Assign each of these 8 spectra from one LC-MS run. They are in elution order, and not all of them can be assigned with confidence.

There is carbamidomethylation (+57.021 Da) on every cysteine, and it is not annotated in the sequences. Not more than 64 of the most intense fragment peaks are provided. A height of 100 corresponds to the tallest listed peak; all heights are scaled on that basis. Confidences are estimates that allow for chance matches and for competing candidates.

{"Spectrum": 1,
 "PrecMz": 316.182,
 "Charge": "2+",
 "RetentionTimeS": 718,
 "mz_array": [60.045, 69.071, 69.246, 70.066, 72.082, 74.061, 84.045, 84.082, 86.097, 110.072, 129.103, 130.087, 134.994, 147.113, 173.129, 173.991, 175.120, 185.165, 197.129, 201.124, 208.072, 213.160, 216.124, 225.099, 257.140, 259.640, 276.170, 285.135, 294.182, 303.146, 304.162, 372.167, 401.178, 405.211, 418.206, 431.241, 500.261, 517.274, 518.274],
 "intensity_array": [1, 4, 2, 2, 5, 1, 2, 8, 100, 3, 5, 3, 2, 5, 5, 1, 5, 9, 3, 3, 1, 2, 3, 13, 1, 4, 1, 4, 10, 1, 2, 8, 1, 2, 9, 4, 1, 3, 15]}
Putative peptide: unknown

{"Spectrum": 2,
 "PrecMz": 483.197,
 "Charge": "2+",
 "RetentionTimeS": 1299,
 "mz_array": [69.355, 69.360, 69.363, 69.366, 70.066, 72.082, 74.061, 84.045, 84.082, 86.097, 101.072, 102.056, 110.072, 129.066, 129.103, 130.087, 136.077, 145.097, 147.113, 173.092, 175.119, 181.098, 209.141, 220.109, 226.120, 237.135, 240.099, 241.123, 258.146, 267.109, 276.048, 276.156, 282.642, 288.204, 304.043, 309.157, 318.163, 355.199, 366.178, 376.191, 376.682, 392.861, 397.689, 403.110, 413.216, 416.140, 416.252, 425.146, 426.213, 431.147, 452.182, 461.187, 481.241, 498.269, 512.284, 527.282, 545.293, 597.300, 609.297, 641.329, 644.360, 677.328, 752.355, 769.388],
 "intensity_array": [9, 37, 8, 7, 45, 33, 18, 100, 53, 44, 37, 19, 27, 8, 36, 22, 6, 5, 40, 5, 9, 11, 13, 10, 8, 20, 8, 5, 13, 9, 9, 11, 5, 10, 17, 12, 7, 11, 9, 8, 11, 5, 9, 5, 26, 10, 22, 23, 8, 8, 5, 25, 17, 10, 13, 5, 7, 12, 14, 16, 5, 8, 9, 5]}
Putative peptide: not identified

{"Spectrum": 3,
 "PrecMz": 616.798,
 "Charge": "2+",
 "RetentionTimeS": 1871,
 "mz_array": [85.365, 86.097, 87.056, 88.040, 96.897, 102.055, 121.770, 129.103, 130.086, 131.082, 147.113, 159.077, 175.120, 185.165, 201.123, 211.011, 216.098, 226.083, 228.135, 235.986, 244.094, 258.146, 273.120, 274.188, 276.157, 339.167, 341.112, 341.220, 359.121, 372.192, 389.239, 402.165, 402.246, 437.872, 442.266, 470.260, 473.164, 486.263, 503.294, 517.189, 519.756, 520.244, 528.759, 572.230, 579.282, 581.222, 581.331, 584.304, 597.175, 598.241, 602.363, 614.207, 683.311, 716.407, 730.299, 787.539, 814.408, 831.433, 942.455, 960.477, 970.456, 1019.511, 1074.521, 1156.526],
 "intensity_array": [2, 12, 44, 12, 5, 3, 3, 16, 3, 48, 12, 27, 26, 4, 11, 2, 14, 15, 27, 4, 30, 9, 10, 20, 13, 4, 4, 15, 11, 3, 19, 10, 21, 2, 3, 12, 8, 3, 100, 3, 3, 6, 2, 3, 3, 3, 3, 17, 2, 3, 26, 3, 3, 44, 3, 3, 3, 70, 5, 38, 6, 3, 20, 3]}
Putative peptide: no confident match

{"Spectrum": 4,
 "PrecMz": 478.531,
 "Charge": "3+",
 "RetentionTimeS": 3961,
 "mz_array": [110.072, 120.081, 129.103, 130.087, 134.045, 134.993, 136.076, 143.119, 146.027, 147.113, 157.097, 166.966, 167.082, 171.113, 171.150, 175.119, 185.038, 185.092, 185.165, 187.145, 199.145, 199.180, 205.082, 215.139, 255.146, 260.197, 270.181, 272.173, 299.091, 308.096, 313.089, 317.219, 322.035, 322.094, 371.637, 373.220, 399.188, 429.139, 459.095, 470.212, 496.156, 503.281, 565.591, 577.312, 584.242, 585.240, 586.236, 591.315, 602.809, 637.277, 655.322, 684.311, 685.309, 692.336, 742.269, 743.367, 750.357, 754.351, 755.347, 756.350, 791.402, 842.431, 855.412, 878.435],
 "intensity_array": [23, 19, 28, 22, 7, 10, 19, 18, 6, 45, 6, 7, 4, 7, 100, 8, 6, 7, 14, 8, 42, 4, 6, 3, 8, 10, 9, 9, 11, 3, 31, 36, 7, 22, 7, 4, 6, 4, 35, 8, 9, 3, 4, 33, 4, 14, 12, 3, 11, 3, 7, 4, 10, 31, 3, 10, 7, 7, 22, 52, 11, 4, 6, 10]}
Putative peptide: none found

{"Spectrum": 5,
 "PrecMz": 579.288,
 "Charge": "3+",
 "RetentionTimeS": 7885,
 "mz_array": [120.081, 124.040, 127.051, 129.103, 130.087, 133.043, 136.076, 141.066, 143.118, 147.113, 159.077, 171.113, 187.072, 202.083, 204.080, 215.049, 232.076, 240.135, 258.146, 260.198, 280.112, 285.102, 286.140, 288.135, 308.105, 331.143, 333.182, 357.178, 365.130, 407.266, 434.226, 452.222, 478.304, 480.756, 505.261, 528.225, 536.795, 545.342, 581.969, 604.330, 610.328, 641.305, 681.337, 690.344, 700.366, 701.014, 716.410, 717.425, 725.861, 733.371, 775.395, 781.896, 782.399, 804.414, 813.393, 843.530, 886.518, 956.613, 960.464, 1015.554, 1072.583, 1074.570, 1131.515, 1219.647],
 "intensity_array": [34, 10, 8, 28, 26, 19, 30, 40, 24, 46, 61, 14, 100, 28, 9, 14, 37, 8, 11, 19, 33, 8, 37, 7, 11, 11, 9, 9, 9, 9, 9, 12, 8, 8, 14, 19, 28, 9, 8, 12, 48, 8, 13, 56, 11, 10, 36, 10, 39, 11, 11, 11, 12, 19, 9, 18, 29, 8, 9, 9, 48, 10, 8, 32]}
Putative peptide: unknown

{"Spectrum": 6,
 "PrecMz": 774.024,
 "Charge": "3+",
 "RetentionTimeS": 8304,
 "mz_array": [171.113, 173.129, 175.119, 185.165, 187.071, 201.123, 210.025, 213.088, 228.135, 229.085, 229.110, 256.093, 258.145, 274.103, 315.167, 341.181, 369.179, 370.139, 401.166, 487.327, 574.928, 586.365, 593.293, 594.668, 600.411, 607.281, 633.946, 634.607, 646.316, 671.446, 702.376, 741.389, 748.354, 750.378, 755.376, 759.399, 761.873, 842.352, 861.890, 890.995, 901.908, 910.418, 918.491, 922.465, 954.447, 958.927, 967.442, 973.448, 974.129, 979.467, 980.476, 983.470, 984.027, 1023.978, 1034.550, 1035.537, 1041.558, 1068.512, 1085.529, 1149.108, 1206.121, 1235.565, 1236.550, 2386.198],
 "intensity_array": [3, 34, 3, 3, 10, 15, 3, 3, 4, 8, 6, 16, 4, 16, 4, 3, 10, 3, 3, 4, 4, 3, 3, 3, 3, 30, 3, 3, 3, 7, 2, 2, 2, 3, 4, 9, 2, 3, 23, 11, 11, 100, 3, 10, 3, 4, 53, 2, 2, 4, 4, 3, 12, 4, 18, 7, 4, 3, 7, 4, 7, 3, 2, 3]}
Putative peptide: DASINPPMCLQDVERMSNSR
Estimated probability: 0.90
Calculated mass: 2319.0406 Da; Intensity explained: 56%; Order taken from the database: D1-A2, P7-S19
Fragment matches:
  173.129 int(SI-CO)
  175.119 y(1)
  187.071 b(2)
  201.123 int(SI)
  228.135 int(IN)
  256.093 b(3)-H2O
  274.103 b(3)
  315.167 int(SIN)
  369.179 b(4)-H2O
  861.890 y(14)++
  901.908 y(15)-NH3++
  910.418 y(15)++
  958.927 y(16)-NH3++
  967.442 y(16)++
  1023.978 y(17)++

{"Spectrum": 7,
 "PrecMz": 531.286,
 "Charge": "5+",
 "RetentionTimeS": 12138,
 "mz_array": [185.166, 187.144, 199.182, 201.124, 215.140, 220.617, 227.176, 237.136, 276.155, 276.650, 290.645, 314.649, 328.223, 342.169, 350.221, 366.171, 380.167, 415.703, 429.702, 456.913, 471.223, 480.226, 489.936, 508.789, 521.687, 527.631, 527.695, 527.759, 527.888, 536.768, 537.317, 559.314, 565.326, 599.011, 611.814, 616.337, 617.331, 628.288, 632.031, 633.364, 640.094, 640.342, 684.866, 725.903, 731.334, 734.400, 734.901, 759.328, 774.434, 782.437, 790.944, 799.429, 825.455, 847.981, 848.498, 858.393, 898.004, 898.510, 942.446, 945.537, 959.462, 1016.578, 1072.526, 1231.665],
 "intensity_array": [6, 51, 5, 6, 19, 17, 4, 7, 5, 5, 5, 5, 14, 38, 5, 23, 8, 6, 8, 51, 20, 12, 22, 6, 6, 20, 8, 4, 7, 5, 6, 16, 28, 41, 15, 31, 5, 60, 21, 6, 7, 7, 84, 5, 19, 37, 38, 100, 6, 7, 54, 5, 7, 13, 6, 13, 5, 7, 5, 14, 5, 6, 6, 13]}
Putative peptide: PARDMGMVTILVHNTASALRELEK
Estimated probability: 0.90
Calculated mass: 2651.3887 Da; Intensity explained: 81%; Order taken from the database: P1-D4, M5-G6, S17-L22, E23-K24
Fragment matches:
  187.144 int(TI-CO)
  199.182 int(IL-CO)
  201.124 int(VT)
  215.140 int(TI)
  220.617 b(4)++
  227.176 int(IL)
  237.136 int(VH)
  276.155 y(2)
  314.649 b(6)++
  328.223 int(TIL)
  350.221 int(LVH)
  380.167 b(7)++
  429.702 b(8)++
  456.913 y(12)+++
  471.223 b(9)-H2O++
  480.226 b(9)++
  489.936 y(13)+++
  508.789 y(9)++
  527.631 y(14)+++
  527.759 b(10)-H2O++
  536.768 b(10)++
  559.314 y(10)++
  565.326 y(15)+++
  599.011 y(16)+++
  616.337 y(11)++
  628.288 b(6)
  632.031 y(17)+++
  684.866 y(12)++
  731.334 a(7)
  734.400 y(13)++
  734.901 y(13)++ isotope
  759.328 b(7)
  790.944 y(14)++
  858.393 b(8)
  898.004 y(16)++
  898.510 y(16)++ isotope
  945.537 y(8)
  1016.578 y(9)
  1072.526 b(10)
  1231.665 y(11)

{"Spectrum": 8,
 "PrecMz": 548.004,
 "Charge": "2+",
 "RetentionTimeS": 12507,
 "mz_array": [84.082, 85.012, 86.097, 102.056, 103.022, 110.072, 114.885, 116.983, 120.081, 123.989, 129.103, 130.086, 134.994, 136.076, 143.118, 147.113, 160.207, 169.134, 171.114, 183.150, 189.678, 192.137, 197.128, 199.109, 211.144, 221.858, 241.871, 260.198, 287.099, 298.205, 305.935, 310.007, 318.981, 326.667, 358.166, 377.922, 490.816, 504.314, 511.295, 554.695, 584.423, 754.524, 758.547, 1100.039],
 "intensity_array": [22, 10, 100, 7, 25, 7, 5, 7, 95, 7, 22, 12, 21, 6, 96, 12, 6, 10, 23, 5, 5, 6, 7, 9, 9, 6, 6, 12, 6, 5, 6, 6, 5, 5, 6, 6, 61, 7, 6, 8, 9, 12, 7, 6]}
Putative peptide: no confident match

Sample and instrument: The sample material stems from Mus musculus. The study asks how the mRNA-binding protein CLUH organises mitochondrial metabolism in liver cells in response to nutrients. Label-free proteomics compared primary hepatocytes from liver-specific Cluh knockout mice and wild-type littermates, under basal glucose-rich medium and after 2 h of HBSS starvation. Experimental condition: material: primary hepatocytes; genotype: liver-specific Cluh knockout. The peptides result from digestion with trypsin. Spectra from Q Exactive, fragmentation method HCD.